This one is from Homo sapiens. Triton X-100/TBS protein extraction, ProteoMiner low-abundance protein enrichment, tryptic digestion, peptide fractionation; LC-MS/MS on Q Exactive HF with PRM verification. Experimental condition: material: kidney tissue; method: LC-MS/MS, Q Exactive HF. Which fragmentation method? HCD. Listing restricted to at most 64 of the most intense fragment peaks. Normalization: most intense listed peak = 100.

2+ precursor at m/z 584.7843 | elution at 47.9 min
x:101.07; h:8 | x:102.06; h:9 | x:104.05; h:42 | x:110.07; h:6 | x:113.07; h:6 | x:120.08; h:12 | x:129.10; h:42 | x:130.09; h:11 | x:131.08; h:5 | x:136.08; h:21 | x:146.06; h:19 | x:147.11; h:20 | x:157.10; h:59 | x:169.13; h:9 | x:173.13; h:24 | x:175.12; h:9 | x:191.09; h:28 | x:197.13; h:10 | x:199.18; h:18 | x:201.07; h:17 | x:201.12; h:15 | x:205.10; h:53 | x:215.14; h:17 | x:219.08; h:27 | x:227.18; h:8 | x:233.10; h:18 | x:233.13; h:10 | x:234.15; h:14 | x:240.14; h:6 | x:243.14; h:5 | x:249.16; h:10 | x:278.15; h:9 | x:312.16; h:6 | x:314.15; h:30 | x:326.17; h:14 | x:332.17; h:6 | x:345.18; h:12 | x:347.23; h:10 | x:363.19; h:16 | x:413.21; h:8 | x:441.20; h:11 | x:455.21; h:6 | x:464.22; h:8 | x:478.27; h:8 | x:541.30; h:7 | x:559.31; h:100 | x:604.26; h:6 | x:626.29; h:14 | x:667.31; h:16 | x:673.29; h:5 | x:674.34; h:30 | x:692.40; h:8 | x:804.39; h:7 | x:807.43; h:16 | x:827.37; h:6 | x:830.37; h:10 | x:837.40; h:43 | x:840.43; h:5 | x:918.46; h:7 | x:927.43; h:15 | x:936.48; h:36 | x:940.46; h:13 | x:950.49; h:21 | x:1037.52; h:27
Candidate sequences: {"MSLYDPVESK": "near certain"}
Theoretical neutral mass: 1167.5482 Da
Precursor mass error: +5.0 ppm
Share of listed intensity explained: 57%
Protein: Dedicator of cytokinesis protein 1 (DOCK1, Q14185)
Protein positions: 244-253
Residues the ladder does not order: P6-V7
Ions assigned: 147.11: y(1); 234.15: y(2); 363.19: y(3); 559.31: y(5); 674.34: y(6); 837.40: y(7); 950.49: y(8); 1037.52: y(9); 219.08: b(2); 332.17: b(3); 129.10: y(1)-18; 130.09: y(1)-17; 345.18: y(3)-18; 541.30: y(5)-18; 201.07: b(2)-18; 314.15: b(3)-18; 191.09: a(2); 169.13: internal PV-28; 173.13: internal SL-28; 197.13: internal PV; 201.12: internal SL; 312.16: internal DPV; 326.17: internal PVE; 413.21: internal PVES; 441.20: internal DPVE; 102.06: imm(E); 104.05: imm(M); 136.08: imm(Y)